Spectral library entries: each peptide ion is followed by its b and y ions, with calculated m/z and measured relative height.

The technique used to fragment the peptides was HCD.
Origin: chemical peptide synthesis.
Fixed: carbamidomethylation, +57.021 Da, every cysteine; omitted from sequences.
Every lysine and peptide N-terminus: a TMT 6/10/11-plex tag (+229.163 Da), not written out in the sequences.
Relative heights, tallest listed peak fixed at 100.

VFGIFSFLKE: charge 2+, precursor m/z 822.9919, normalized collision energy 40
329.239=100(b1) 476.307=40(b2) 505.318=53(y2) 533.328=86(b3) 618.402=66(y3) 646.413=65(b4) 765.471=25(y4) 793.481=30(b5)
852.503=44(y5) 880.513=34(b6) 999.571=40(y6) 1027.581=15(b7) 1112.655=9(y7) 1140.666=15(b8) 1169.677=16(y8) 1316.745=22(y9)

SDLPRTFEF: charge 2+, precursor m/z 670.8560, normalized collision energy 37
166.086=13(y1) 295.129=4(y2) 317.202=9(b1) 399.737=21(b5(2+)) 432.229=100(b2) 450.261=6(b6(2+)) 523.795=7(b7(2+)) 545.313=70(b3)
588.317=34(b8(2+)) 642.366=6(b4) 699.346=5(y5) 796.399=28(y6) 909.483=98(y7) 1024.510=8(y8)

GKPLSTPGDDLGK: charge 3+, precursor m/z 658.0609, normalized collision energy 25
322.728=18(b2(2+)) 376.276=6(y1) 427.797=13(b4(2+)) 433.297=31(y2) 465.758=69(y7(2+)) 471.313=18(b5(2+)) 516.282=9(y8(2+)) 521.837=100(b6(2+))
546.381=45(y3) 598.874=10(b8(2+)) 644.450=6(b2) 656.387=95(b9(2+)) 661.408=59(y4) 664.867=11(y11(2+)) 713.901=100(b10(2+)) 770.443=32(b11(2+))
776.435=4(y5) 798.953=11(b12(2+)) 833.457=9(y6) 930.509=71(y7) 941.618=7(b5) 1031.557=10(y8) 1042.666=28(b6) 1118.589=7(y9)
1328.726=6(y11)

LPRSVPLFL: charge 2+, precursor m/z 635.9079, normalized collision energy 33
132.102=5(y1) 279.170=48(y2) 342.224=9(b4(2+)) 343.254=38(b1) 391.758=25(b5(2+)) 392.254=8(y3) 440.284=18(b6(2+)) 489.307=21(y4)
496.826=56(b7(2+)) 570.361=100(b8(2+)) 588.376=2(y5) 596.408=2(b3) 683.440=2(b4) 782.509=8(b5) 928.561=19(y8) 992.645=13(b7)
1139.714=2(b8)

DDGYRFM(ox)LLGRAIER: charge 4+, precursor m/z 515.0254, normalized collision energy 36
175.119=55(y1) 304.162=9(y2) 345.197=36(b1) 407.748=9(y7(2+)) 417.246=9(y3) 418.709=27(b5(2+)) 460.224=100(b2) 464.290=18(y8(2+))
488.283=45(y4) 492.243=18(b6(2+)) 517.246=45(b3) 533.293=36(y13(3+)) 537.808=9(y9(2+)) 565.761=18(b7(2+)) 571.635=9(y14(3+)) 611.342=9(y10(2+))
622.303=18(b8(2+)) 628.328=18(b14(3+))

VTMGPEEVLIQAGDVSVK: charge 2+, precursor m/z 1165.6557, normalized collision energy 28
329.239=55(b1) 376.276=90(y1) 430.286=35(b2) 475.344=21(y2) 561.327=62(b3) 562.376=59(y3) 618.348=55(b4) 661.445=100(y4)
776.472=8(y5) 833.493=55(y6) 844.444=25(b6) 856.985=6(y14(2+)) 904.530=50(y7) 973.486=33(b7) 1001.540=10(y17(2+)) 1032.589=74(y8)
1072.555=49(b8) 1145.673=44(y9) 1185.639=61(b9) 1258.757=42(y10) 1298.723=80(b10) 1426.781=32(b11) 1486.868=13(y12) 1497.818=21(b12)
1554.840=7(b13) 1669.867=36(b14) 1712.963=12(y14) 1768.935=7(b15) 1769.985=20(y15)

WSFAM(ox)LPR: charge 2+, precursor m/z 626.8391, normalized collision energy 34
175.119=47(y1) 272.172=67(y2) 385.256=28(y3) 416.250=100(b1) 503.282=37(b2) 532.291=5(y4) 603.328=12(y5) 650.350=35(b3)
721.387=67(b4) 750.397=14(y6) 837.429=44(y7) 868.422=51(b5) 981.507=42(b6) 1078.559=5(b7)

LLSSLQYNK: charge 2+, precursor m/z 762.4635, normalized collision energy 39
343.254=100(b1) 376.276=42(y1) 456.338=52(b2) 490.319=36(y2) 543.370=34(b3) 630.402=34(b4) 653.382=35(y3) 743.486=19(b5)
781.441=22(y4) 871.545=27(b6) 894.525=10(y5) 981.557=11(y6) 1034.608=8(b7) 1068.589=21(y7) 1148.651=5(b8) 1181.673=16(y8)

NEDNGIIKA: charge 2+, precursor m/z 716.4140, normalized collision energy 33
344.213=22(b1) 447.313=48(y2) 473.256=27(b2) 560.397=35(y3) 588.283=82(b3) 671.890=100(b8(2+)) 673.481=5(y4) 702.326=14(b4)
730.502=22(y5) 759.347=11(b5) 844.545=65(y6) 872.431=34(b6) 959.572=23(y7) 985.515=30(b7) 1088.615=15(y8)

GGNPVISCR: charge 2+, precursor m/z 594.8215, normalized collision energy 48
175.119=33(y1) 268.136=1(y4(2+)) 287.192=6(b1) 335.150=5(y2) 344.213=11(b2) 422.182=7(y3) 458.256=100(b3) 535.266=6(y4)
555.309=15(b4) 634.334=1(y5) 654.377=14(b5) 731.387=8(y6) 767.461=2(b6)

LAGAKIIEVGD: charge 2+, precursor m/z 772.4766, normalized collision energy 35
191.066=3(y2) 290.135=2(y3) 343.254=31(b1) 414.291=15(b2) 450.308=30(b5(2+)) 471.313=5(b3) 506.850=48(b6(2+)) 542.350=6(b4)
563.392=41(b7(2+)) 627.913=100(b8(2+)) 677.447=26(b9(2+)) 705.958=10(b10(2+)) 899.608=2(b5) 1002.603=2(y7) 1012.692=2(b6) 1073.640=1(y8)
1125.776=1(b7) 1130.662=4(y9) 1201.699=6(y10) 1254.819=1(b8)

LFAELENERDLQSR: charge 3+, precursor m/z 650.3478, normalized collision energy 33
175.119=51(y1) 262.151=18(y2) 343.254=44(b1) 387.714=57(y6(2+)) 390.210=15(y3) 452.236=7(y7(2+)) 490.323=21(b2) 503.294=80(y4)
509.257=100(y8(2+)) 561.360=28(b3) 573.779=4(y9(2+)) 618.321=20(y5) 630.321=82(y10(2+)) 666.361=9(b9(2+)) 690.402=64(b4) 694.842=3(y11(2+))
723.875=52(b10(2+)) 730.360=8(y12(2+)) 780.417=9(b11(2+)) 803.486=14(b5) 803.895=27(y13(2+)) 844.446=19(b12(2+)) 887.962=15(b13(2+)) 932.529=14(b6)
1046.572=2(b7) 1175.615=2(b8)

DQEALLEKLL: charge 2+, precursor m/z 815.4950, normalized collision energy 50
345.197=100(b1) 473.256=38(b2) 602.298=77(b3) 602.444=5(y3) 673.335=57(b4) 731.486=3(y4) 786.419=23(b5) 844.570=2(y5)
899.504=7(b6) 1028.546=3(b7)

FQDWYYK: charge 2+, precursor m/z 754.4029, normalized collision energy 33
376.276=33(y1) 377.239=28(b1) 505.297=16(b2) 539.339=24(y2) 620.324=100(b3) 702.402=20(y3) 806.403=15(b4) 888.482=77(y4)
969.467=13(b5) 1003.509=15(y5) 1131.567=11(y6) 1132.530=7(b6)